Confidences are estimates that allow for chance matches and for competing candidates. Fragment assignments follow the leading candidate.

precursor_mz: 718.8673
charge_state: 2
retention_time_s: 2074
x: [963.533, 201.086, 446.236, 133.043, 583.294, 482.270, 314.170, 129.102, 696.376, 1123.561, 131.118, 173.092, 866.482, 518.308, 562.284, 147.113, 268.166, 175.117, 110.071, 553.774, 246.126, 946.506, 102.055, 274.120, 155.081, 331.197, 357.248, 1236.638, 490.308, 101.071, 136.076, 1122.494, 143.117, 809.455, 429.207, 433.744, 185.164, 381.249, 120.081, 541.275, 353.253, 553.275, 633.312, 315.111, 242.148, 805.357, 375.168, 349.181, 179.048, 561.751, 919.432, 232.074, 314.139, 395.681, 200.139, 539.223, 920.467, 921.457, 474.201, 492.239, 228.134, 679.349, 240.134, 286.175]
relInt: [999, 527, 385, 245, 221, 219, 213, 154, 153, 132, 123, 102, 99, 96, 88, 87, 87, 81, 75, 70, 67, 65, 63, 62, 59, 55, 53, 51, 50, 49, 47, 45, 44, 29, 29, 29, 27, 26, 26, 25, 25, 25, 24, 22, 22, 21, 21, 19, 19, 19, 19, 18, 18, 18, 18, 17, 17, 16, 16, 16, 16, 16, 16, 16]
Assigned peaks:
y(1) +R	175.117
y(3) +SS	349.181
y(4) +P	446.236
y(5) +H	583.294
y(6) +L	696.376
y(7) +L	809.455
y(8) +G	866.482
y(8)^2+	433.744
y(9) +P	963.533
y(9)^2+	482.270
y(10) +C[+57.0215]	1123.561
y(10)^2+	562.284
y(11) +L	1236.638
b(2) +AE	201.086
b(3) +L	314.170
b(4) +C[+57.0215]	474.201
y(4)-17	429.207
y(6)-17	679.349
y(9)-17	946.506
y(10)-18^2+	553.275
y(10)-17^2+	553.774
a(2)	173.092
a(3)	286.175
internal PG	155.081
internal LC[+57.0215]-28	246.126
internal PGL	268.166
internal LC[+57.0215]	274.120
internal C[+57.0215]PG	315.111
internal PGLL	381.249
internal PGLLH	518.308
imm E	102.055
imm H	110.071
imm C(cam)	133.043
Match: AELC[+57.0215]PGLLHPSSR, 0.99
Molecular formula: C61H101N19O19S
Calculated monoisotopic mass: 1435.7242 Da
Mass error: -2.9 ppm
Explained intensity: 80%

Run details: Source species: Homo sapiens. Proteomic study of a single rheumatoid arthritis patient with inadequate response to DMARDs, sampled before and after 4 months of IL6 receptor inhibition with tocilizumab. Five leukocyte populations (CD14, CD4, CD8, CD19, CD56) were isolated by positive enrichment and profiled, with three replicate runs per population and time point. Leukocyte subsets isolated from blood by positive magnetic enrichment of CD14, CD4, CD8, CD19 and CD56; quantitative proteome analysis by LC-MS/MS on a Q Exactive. The sample: clinical group: rheumatoid arthritis; material: CD14+ monocytes; treatment: tocilizumab; time: 4 months; method: LC-MS/MS Q Exactive. Fragmentation = HCD.